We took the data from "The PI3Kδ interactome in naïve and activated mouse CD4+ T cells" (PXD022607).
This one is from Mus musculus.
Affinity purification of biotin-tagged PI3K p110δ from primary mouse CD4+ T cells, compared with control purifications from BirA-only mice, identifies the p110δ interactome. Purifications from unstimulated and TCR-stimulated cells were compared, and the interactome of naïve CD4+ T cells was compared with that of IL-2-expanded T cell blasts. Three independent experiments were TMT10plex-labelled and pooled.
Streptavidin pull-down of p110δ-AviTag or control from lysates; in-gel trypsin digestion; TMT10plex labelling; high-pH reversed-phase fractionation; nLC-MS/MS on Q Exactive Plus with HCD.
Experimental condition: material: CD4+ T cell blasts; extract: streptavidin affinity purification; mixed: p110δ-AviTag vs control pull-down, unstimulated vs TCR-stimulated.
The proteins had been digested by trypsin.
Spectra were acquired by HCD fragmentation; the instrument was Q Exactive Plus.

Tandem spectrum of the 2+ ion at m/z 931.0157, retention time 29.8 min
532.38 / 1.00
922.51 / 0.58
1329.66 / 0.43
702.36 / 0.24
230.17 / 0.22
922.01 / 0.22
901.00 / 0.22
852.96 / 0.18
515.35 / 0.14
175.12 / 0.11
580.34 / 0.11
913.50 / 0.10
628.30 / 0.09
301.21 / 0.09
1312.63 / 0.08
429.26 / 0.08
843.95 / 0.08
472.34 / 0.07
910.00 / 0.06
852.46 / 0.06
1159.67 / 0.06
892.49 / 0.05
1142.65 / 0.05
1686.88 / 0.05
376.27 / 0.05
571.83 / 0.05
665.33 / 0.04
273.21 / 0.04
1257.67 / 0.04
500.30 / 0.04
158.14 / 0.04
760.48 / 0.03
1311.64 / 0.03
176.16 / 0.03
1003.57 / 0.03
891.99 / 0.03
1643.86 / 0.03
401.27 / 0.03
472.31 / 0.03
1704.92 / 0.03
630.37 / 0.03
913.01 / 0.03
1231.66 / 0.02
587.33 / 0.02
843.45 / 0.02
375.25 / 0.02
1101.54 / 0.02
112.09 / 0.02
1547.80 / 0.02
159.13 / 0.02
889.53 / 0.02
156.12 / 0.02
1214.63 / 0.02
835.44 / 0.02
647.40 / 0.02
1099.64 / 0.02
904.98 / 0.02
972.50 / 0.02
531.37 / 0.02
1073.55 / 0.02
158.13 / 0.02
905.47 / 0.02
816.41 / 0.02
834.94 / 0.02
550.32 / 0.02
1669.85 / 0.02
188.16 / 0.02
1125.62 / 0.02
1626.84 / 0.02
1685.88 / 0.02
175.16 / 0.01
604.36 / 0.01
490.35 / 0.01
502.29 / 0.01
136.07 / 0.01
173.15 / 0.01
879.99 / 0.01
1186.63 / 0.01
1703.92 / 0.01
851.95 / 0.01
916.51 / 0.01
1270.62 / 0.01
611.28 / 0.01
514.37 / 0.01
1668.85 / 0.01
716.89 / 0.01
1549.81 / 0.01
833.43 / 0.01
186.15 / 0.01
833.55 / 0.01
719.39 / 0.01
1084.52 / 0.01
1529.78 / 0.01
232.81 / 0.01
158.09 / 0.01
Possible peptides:
1. (+229.16)-AQASDNREIDK(+229.16)R (confidence 99%)
Modifications: a TMT 6/10/11-plex tag on the N-terminus and a TMT 6/10/11-plex tag on K11
Formula: C71[13C]8H135N23[15N]2O26
Theoretical neutral mass: 1860.0219 Da
Intensity explained: 69%
Source protein: Phosphatidylinositol 3-kinase regulatory subunit beta (Pik3r2, O08908)
Neutral mass: 1860.017 Da
Stretches of unproven order: none
Assignments:
175.12	y1 +R
532.38	y2 +K(+229.16)
647.40	y3 +D
760.48	y4 +I
889.53	y5 +E
1159.67	y7 +NR
580.34	y7(2+)
716.89	y10(2+) +ASD
301.21	b1 +(+229.16)-A
429.26	b2 +Q
500.30	b3 +A
587.33	b4 +S
702.36	b5 +D
816.41	b6 +N
972.50	b7 +R
1101.54	b8 +E
1214.63	b9 +I
1329.66	b10 +D
665.33	b10(2+)
158.09	y1-NH3
514.37	y2-H2O
515.35	y2-NH3
630.37	y3-NH3
1142.65	y7-NH3
571.83	y7-NH3(2+)
1257.67	y8-NH3
1084.52	b8-NH3
1311.64	b10-H2O
1312.63	b10-NH3
835.44	b11-NH3(2+)
273.21	a1
401.27	a2
472.31	a3
1073.55	a8
1186.63	a9
922.01	parent-H2O(2+)
922.51	parent-NH3(2+)
112.09	imm R-NH3
230.17	cleaved tag